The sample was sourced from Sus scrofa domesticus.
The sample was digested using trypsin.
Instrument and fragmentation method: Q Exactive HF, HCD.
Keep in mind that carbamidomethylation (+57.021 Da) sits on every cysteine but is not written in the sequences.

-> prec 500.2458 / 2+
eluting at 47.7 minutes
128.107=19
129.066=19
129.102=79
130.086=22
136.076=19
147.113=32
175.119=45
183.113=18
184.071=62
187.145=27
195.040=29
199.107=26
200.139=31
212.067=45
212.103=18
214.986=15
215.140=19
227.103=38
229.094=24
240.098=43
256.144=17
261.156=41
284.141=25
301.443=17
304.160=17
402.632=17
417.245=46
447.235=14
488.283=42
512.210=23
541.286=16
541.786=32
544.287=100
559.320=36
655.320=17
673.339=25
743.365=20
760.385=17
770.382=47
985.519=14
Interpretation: (-17.03)-QQSNAALER
Confidence: 0.99
Monoisotopic mass: 998.4781 Da; Precursor mass error: -1.1 ppm; Share of listed intensity explained: 24%; Cleavages seen: 6 of 8
Assigned peaks: 417.245 y(3), 175.119 y(1), 240.098 b(2), 488.283 y(4), 559.320 y(5), 512.210 b(5), 743.365 y(7)-17, 212.103 a(2), 304.160 y(2)